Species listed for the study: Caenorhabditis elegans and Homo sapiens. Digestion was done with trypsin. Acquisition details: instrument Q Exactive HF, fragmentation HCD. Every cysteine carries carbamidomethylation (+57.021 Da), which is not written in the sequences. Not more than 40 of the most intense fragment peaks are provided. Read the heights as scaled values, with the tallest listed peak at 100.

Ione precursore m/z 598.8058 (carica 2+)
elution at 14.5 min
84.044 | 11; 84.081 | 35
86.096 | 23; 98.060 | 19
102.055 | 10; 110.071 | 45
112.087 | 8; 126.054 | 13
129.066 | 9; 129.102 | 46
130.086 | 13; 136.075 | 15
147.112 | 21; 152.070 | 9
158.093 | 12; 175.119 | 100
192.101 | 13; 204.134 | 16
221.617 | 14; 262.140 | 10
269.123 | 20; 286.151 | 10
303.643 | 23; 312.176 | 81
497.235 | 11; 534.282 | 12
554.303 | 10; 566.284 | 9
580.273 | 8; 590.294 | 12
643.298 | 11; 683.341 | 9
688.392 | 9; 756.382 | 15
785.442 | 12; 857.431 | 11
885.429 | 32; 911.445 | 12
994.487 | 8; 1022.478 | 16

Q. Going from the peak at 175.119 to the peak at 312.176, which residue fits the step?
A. Spacing 137.057 -> histidine (H), residue mass 137.059.

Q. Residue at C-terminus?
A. The residue is arginine (R).

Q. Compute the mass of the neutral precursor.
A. (m/z − 1.00728) × 2 = 1195.597 Da.

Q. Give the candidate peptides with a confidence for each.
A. ERVEELEHR - 0.99

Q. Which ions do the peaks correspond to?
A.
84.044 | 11 [immonium E-H2O]; 84.081 | 35 [none]
86.096 | 23 [immonium L/I]; 98.060 | 19 [none]
102.055 | 10 [a1]; 110.071 | 45 [immonium H]
112.087 | 8 [immonium R-NH3]; 126.054 | 13 [none]
129.066 | 9 [none]; 129.102 | 46 [none]
130.086 | 13 [none]; 136.075 | 15 [none]
147.112 | 21 [none]; 152.070 | 9 [none]
158.093 | 12 [y1-NH3]; 175.119 | 100 [y1]
192.101 | 13 [none]; 204.134 | 16 [none]
221.617 | 14 [none]; 262.140 | 10 [none]
269.123 | 20 [b2-NH3]; 286.151 | 10 [b2]
303.643 | 23 [none]; 312.176 | 81 [y2]
497.235 | 11 [b4-NH3]; 534.282 | 12 [y8^2+]
554.303 | 10 [y4]; 566.284 | 9 [none]
580.273 | 8 [none]; 590.294 | 12 [precursor-NH3^2+]
643.298 | 11 [b5]; 683.341 | 9 [y5]
688.392 | 9 [none]; 756.382 | 15 [b6]
785.442 | 12 [none]; 857.431 | 11 [a7]
885.429 | 32 [b7]; 911.445 | 12 [y7]
994.487 | 8 [a8]; 1022.478 | 16 [b8]

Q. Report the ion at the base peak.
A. m/z 175.119: y1, the last residue (R), charge 1+.

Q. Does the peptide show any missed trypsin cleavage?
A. No cut occurred after R2, so the count is 1.